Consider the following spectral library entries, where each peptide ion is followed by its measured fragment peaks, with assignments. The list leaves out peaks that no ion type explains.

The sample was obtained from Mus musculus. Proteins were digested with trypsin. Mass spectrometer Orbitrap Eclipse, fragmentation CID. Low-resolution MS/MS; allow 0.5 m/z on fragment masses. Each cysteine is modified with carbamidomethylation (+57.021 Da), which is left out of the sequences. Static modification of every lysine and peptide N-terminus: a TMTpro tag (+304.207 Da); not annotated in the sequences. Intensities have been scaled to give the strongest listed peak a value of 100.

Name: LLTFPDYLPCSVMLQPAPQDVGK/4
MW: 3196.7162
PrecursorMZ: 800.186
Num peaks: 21
474.2 26 y(6)^2
508.5 65 y(2)
509.5 13 y(2) M+1
558.6 65 y(8)^2
613.3 7 y(9)-H2O^2
622.4 16 y(9)^2
678.9 16 y(10)^2
722.5 8 y(4)
779.5 24 b(4)
780.5 7 b(4) M+1
847.0 20 b(12)-H2O^2
856.4 14 b(12)^2
921.9 37 b(13)^2
947.6 10 y(6)
966.4 100 y(15)^2
978.0 27 b(14)^2
1042.5 20 b(15)^2
1126.6 17 b(17)^2 or a(7)
1154.6 8 b(7)
1267.7 42 b(8)
1268.8 33 b(8) M+1
Chance of being right: 99%

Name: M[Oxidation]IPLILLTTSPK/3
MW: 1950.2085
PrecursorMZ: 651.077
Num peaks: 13
451.4 10 y(1)
501.3 10 b(6)^2
548.6 95 y(2)
557.9 16 b(7)^2
599.6 17 b(8)-H2O^2
608.5 12 b(8)^2
635.4 19 y(3)
693.5 100 b(10)-H2O^2
694.1 10 y(10)^2
702.5 27 b(10)^2
736.4 11 y(4)
888.7 7 b(5)
1001.6 6 b(6)
Chance of being right: 98%